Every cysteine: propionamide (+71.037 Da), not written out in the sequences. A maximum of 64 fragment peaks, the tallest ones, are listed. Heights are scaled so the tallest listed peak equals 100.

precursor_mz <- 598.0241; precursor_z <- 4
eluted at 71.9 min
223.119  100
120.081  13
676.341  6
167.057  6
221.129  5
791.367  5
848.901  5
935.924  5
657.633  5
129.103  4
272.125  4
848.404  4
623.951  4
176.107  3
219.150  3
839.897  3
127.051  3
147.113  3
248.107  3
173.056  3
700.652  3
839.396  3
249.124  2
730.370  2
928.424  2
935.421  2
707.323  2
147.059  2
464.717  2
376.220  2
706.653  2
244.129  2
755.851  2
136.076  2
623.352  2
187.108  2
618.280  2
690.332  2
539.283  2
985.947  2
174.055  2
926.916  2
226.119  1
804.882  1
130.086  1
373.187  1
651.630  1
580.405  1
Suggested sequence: GDVFTCSVMHEALHN[Deamidated]HYTQK
Confidence in the match: very high, 99%
Other contenders: nothing close
Chemical formula: C103H153N29O33S2
Calculated monoisotopic mass: 2388.0627 Da
Mass error: +1.9 ppm
Bonds covered: 12 of 19
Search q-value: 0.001
Order not fixed by the main ion series: G1-D2, V8-L13, T18-Q19
Fragment ions: 147.113 -> y1, 376.220 -> y3, 539.283 -> y4, 676.341 -> y5, 226.119 -> y5+++, 791.367 -> y6, 928.424 -> y7, 464.717 -> y7++, 804.882 -> y13++, 848.404 -> y14++, 935.421 -> y15++, 623.951 -> y15+++, 985.947 -> y16++, 657.633 -> y16+++, 706.653 -> y17+++, 173.056 -> b2, 272.125 -> b3, 129.103 -> y1-H2O, 130.086 -> y1-NH3, 839.396 -> y14-H2O++, 926.916 -> y15-NH3++, 244.129 -> a3, 120.081 -> imm(F), 136.076 -> imm(Y), 839.897 -> y14-H2O++ iso1, 848.901 -> y14++ iso1, 935.924 -> y15++ iso1

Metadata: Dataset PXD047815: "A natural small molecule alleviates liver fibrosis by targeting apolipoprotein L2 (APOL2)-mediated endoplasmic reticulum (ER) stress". Organism of origin: Homo sapiens. Experimental condition: strain: LX-2; material: cell lysate; treatment: TGF-β1. Digestion enzyme: trypsin. Setup: Q Exactive, HCD.